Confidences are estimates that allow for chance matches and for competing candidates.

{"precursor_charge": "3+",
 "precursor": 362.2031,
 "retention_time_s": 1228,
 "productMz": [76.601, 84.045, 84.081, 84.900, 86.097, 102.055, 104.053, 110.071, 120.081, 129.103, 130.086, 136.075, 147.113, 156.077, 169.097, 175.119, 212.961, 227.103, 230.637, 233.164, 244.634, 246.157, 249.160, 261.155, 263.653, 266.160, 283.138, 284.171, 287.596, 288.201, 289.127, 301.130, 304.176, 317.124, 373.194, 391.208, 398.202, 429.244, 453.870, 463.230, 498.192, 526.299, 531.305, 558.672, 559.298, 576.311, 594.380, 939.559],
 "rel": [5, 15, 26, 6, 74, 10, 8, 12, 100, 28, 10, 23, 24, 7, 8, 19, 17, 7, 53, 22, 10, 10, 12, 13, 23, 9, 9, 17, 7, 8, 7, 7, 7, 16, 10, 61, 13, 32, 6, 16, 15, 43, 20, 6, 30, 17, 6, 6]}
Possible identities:
- RFSPAPPANK, firm
Formula: C49H77N15O13
Calculated monoisotopic mass: 1083.5825 Da
Error: +4.5 ppm
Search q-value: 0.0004
Source protein: Pseudouridine 5'-phosphatase (PUDP, A0AAA9TKF0)
Position in protein: 275-284
Organism: Bos taurus
Residues the ladder does not order: R1-F2, P7-A8
What each peak is:
84.081	imm(K-NH3)
120.081	imm(F)
129.103	y(1)-H2O
130.086	y(1)-NH3
147.113	y(1)
244.634	b(4)²⁺
261.155	y(2)
263.653	y(5)²⁺
283.138	internal PAN
304.176	b(2)
373.194	b(3)-H2O
391.208	b(3)
429.244	y(4)
526.299	y(5)
531.305	a(5)
559.298	b(5)

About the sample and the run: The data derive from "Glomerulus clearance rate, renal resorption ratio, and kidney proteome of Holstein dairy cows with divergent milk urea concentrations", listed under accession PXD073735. The sample derives from Bos taurus. Sample details: strain: German Holstein; material: kidney cortex and medulla; medium: total mixed ration, 15% crude protein. Cleavage enzyme: trypsin. Acquisition instrument: Q Exactive HF.